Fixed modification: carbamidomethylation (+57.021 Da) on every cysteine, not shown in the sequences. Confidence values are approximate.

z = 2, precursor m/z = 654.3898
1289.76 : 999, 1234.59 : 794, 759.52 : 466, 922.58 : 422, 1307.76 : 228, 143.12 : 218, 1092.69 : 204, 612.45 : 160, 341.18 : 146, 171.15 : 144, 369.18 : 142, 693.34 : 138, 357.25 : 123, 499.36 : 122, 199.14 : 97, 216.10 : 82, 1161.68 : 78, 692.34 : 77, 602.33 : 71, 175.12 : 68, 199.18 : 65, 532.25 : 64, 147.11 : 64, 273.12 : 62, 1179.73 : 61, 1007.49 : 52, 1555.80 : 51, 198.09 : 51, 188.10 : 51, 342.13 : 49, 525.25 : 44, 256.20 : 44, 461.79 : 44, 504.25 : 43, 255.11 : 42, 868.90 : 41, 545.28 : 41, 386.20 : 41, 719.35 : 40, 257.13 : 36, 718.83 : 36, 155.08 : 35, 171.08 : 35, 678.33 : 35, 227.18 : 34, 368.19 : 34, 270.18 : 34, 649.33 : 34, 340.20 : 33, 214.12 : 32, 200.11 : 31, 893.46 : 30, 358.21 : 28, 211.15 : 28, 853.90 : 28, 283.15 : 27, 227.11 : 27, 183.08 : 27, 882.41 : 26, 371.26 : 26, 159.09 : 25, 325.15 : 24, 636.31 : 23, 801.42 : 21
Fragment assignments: [(147.11, "y1 +K"), (357.25, "y3 +PL"), (499.36, "y4 +K(me)"), (612.45, "y5 +I"), (759.52, "y6 +F"), (922.58, "y7 +Y"), (461.79, "y7^2"), (1092.69, "y9 +GL"), (1179.73, "y10 +S"), (216.10, "b2 +QS"), (273.12, "b3 +G"), (386.20, "b4 +L"), (1161.68, "b10"), (198.09, "b2-H2O"), (255.11, "b3-H2O"), (368.19, "b4-H2O"), (369.18, "b4-NH3"), (532.25, "b5-NH3"), (678.33, "b6-H2O"), (188.10, "a2"), (358.21, "a4")]
Match: QSGLYFIK(me)PLK
Match confidence: probable, 90%
Modifications: methylation on K8
Formula: C64H102N14O15
Calculated monoisotopic mass: 1306.7649 Da
Mass error: +0.1 ppm
Explained intensity: 37%
Bonds covered: 9 of 10
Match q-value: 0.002
Protein's organism: Homo sapiens

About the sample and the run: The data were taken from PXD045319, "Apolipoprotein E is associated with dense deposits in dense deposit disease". Biological source: Homo sapiens. The study compares the glomerular proteome of two forms of C3 glomerulopathy, dense deposit disease and C3 glomerulonephritis, to explain why deposits appear dense only in dense deposit disease. Glomeruli were laser-microdissected from kidney biopsies of patient cases and controls and analysed by label-free LC-MS/MS. Sample conditions: material: laser-microdissected glomeruli (FFPE kidney biopsy); clinical group: dense deposit disease. Proteolytic enzyme: trypsin.